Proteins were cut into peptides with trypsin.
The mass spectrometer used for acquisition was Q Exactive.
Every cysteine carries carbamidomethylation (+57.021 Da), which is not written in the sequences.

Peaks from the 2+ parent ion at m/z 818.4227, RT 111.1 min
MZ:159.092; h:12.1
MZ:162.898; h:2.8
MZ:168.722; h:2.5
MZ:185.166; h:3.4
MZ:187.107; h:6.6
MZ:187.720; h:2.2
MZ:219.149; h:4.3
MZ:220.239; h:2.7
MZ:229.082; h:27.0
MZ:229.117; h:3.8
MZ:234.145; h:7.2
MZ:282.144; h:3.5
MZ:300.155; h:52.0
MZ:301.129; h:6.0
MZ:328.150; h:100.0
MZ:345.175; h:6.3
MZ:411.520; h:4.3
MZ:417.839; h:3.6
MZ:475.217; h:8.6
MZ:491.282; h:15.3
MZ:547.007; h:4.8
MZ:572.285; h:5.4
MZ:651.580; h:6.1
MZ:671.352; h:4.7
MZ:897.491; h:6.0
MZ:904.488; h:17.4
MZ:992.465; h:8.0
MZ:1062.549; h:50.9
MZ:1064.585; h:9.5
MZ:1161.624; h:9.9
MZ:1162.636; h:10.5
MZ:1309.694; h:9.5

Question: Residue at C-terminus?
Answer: Lysine [K].

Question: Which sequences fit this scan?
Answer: [Acetyl]-ADVFVGTWNLKESK 99%

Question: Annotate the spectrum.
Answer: y2 (234.145); y4 (491.282); y7 (904.488); y9 (1062.549); y10 (1161.624); b2 (229.082); b3 (328.150); b4 (475.217); y3-H2O (345.175); a3 (300.155); int WN (301.129); W immonium (159.092); y10 13C (1162.636)

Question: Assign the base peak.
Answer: Identity of m/z 328.150: b3 - the first 3 residues (ADV), charge 1+.

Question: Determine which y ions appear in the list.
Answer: y2, y4, y7, y9 and y10.

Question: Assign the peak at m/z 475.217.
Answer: m/z 475.217 is assigned as b4, that is, the first 4 residues (ADVF), charge 1+.